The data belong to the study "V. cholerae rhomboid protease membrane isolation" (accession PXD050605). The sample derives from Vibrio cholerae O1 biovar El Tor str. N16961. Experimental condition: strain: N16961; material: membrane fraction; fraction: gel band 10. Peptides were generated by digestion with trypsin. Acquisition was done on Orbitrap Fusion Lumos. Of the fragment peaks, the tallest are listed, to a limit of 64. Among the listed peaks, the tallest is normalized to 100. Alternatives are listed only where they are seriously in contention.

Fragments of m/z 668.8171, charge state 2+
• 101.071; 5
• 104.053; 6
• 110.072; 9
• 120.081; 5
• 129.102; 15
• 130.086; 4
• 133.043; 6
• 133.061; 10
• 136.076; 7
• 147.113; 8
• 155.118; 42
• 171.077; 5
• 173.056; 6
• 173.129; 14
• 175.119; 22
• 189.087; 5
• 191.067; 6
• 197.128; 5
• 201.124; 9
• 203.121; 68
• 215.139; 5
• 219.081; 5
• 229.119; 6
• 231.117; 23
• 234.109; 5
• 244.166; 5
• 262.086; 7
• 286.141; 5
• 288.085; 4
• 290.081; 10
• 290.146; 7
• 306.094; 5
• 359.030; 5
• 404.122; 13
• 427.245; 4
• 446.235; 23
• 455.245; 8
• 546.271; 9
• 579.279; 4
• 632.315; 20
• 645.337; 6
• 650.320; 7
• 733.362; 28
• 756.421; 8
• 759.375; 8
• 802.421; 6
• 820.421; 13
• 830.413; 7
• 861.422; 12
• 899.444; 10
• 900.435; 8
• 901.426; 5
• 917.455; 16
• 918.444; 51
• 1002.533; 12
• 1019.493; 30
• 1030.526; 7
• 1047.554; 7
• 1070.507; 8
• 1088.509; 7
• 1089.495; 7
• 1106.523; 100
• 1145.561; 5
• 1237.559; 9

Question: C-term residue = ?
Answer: Arginine, symbol R.

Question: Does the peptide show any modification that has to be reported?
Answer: Nope.

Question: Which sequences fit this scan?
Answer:
- VMSTGQTWGVDR (confidence 0.99)

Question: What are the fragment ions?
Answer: 175.119 y1 | 290.146 y2 | 446.235 y4 | 632.315 y5 | 733.362 y6 | 861.422 y7 | 918.444 y8 | 1019.493 y9 | 1106.523 y10 | 1237.559 y11 | 231.117 b2 | 900.435 y8-H2O | 1088.509 y10-H2O | 1089.495 y10-NH3 | 203.121 a2 | 171.077 internal ST-H2O | 189.087 internal ST | 219.081 internal MS | 101.071 imm. Q | 104.053 imm. M